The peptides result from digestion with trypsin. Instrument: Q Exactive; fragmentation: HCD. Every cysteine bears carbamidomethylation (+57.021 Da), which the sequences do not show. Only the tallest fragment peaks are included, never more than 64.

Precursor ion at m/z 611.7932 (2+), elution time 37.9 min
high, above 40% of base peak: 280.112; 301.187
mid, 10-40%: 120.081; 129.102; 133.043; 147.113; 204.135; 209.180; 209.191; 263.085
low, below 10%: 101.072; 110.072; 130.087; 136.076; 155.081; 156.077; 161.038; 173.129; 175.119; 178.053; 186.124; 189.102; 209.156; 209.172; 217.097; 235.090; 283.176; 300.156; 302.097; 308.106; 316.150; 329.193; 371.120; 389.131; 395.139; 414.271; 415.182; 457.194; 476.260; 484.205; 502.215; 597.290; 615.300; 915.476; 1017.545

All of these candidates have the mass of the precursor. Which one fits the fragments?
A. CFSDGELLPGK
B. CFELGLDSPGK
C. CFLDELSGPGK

A, peptide CFSDGELLPGK. Ion types: b and y; matched: 7 for A, 5 for B and 5 for C.

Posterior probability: 99%
Fragment annotation: y1 = 147.113, y2 = 204.135, y3 = 301.187, y4 = 414.271, y9 = 915.476, b2 = 308.106, b3 = 395.139, y1-H2O = 129.102, y1-NH3 = 130.087, y2-H2O = 186.124, y3-H2O = 283.176, a1 = 133.043, a2 = 280.112, internal PG = 155.081, internal GEL = 300.156, internal DGE = 302.097, internal SDGE = 389.131, internal DGEL = 415.182, imm F = 120.081